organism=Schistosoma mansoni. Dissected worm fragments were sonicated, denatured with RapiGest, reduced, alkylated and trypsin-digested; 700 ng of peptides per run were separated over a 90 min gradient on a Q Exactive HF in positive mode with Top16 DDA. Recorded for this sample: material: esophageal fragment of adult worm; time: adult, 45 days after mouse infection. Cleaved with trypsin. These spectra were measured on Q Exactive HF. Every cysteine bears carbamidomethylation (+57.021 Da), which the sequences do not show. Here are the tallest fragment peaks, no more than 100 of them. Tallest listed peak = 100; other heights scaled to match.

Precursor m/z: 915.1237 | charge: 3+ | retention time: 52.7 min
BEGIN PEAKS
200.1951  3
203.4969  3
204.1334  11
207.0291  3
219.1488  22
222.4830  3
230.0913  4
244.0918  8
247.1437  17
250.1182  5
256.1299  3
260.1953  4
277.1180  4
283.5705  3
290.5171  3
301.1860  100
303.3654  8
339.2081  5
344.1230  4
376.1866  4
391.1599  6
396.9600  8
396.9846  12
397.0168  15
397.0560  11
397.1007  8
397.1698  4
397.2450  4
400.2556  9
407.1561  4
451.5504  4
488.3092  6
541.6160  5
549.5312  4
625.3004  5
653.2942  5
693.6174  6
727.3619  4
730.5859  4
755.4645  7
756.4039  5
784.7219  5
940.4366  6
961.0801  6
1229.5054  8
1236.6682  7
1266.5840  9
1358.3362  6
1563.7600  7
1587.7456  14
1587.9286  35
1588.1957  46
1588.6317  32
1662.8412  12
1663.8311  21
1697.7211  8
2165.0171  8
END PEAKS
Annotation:
204.1334 y(2)
301.1860 y(3)
400.2556 y(4)
1236.6682 y(12)
247.1437 b(2)
376.1866 b(3)
653.2942 b(5)
397.2450 y(8)-NH3²⁺
219.1488 a(2)
625.3004 a(5)
391.1599 internal FEN
407.1561 internal ENY
Peptide: VFENYQPTQTAEVHSDSLPTVVPGK
Match confidence: good
Modifications: none
Elemental formula: C122H187N31O41
Monoisotopic mass: 2742.3501 Da
Mass error: -0.3 ppm
Neutral mass: 2742.349 Da
Order not fixed by the main ion series: V1-F2, N4-Y5, Q6-V13, H14-V21, G24-K25